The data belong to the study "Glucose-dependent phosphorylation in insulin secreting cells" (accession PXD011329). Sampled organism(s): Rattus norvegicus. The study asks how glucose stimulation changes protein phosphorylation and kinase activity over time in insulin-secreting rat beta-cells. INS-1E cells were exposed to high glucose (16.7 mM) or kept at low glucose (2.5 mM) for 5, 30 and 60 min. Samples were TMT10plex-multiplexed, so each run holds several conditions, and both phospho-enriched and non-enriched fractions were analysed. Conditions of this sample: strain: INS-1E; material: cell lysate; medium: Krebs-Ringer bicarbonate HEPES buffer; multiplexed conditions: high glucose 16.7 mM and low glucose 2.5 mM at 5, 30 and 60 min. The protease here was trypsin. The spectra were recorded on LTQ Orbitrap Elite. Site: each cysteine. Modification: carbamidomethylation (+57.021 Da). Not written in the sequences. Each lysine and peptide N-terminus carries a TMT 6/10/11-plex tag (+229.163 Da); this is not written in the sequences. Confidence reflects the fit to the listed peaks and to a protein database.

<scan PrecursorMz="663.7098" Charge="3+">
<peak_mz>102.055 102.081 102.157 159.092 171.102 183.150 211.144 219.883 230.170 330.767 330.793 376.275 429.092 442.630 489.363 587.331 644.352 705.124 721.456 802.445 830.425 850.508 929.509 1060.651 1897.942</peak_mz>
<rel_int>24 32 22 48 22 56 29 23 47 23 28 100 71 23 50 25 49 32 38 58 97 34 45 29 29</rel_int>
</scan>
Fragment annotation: 376.275 (y1), 489.363 (y2), 721.456 (y4), 850.508 (y5), 1060.651 (y7), 587.331 (b3), 644.352 (b4), 830.425 (b5), 929.509 (b6), 183.150 (internal-PL-CO), 211.144 (internal-PL), 102.055 (imm(E)), 159.092 (imm(W)), 230.170 (tag ion)
Peptide call: LDEGWVPLETMIK 99%
PTMs: only the fixed ones
Chemical formula: C86[13C]8H151N17[15N]2O25S
Mass error: +0.9 ppm
Intensity explained: 65%
Backbone bonds with an ion: 8 of 12
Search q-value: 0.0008